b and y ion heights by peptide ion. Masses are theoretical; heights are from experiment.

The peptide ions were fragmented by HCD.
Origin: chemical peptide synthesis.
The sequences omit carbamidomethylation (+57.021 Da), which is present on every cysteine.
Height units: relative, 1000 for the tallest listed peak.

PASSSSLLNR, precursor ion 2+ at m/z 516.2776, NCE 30
```text
169.097 -> I=555 [b2]
175.119 -> I=87 [y1]
256.129 -> I=181 [b3]
289.162 -> I=46 [y2]
343.161 -> I=48 [b4]
402.246 -> I=86 [y3]
515.330 -> I=63 [y4]
602.362 -> I=124 [y5]
689.394 -> I=214 [y6]
776.426 -> I=263 [y7]
863.458 -> I=1000 [y8]
934.495 -> I=522 [y9]
```

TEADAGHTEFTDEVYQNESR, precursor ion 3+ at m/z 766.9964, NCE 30
```text
175.119 -> I=151 [y1]
231.098 -> I=490 [b2]
262.151 -> I=164 [y2]
302.135 -> I=76 [b3]
391.194 -> I=66 [y3]
398.683 -> I=93 [y6^2]
417.162 -> I=65 [b4]
505.237 -> I=364 [y4]
530.223 -> I=33 [b10^2]
633.295 -> I=458 [y5]
638.260 -> I=103 [b12^2]
702.781 -> I=94 [b13^2]
783.327 -> I=47 [b8]
796.358 -> I=1000 [y6]
895.427 -> I=249 [y7]
912.369 -> I=104 [b9]
1024.469 -> I=105 [y8]
1034.946 -> I=187 [y18^2]
1059.438 -> I=87 [b10]
1139.496 -> I=84 [y9]
1160.485 -> I=45 [b11]
1240.544 -> I=73 [y10]
1275.512 -> I=108 [b12]
1387.612 -> I=58 [y11]
1404.555 -> I=159 [b13]
1503.623 -> I=72 [b14]
1516.655 -> I=46 [y12]
```

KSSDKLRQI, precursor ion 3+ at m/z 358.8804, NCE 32
```text
132.102 -> I=65 [y1]
216.134 -> I=20 [b2]
260.160 -> I=31 [y2]
329.224 -> I=148 [y5^2]
330.190 -> I=32 [b6^2]
386.737 -> I=116 [y6^2]
416.262 -> I=824 [y3]
418.193 -> I=94 [b4]
430.253 -> I=206 [y7^2]
473.769 -> I=400 [y8^2]
529.346 -> I=1000 [y4]
657.441 -> I=296 [y5]
659.372 -> I=83 [b6]
772.468 -> I=293 [y6]
859.500 -> I=49 [y7]
```

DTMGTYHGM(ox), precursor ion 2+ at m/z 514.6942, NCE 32
```text
166.053 -> I=217 [y1]
217.082 -> I=406 [b2]
223.075 -> I=68 [y2]
360.134 -> I=379 [y3]
406.657 -> I=39 [y7^2]
523.197 -> I=171 [y4]
624.245 -> I=129 [y5]
681.266 -> I=1000 [y6]
812.307 -> I=351 [y7]
```

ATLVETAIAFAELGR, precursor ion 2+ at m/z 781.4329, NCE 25
```text
173.092 -> I=64 [b2]
175.119 -> I=94 [y1]
232.140 -> I=159 [y2]
286.176 -> I=250 [b3]
345.224 -> I=127 [y3]
385.245 -> I=345 [b4]
474.267 -> I=219 [y4]
474.269 -> I=219 [y9^2]
514.287 -> I=207 [b5]
524.793 -> I=8 [y10^2]
545.304 -> I=278 [y5]
589.314 -> I=16 [y11^2]
615.335 -> I=128 [b6]
638.848 -> I=34 [y12^2]
686.372 -> I=344 [b7]
692.373 -> I=623 [y6]
695.390 -> I=44 [y13^2]
763.410 -> I=1000 [y7]
799.456 -> I=181 [b8]
870.493 -> I=126 [b9]
876.494 -> I=727 [y8]
947.531 -> I=380 [y9]
1017.562 -> I=33 [b10]
1048.579 -> I=486 [y10]
1088.599 -> I=36 [b11]
1177.621 -> I=649 [y11]
1217.641 -> I=14 [b12]
1276.690 -> I=205 [y12]
1330.725 -> I=8 [b13]
1389.774 -> I=32 [y13]
```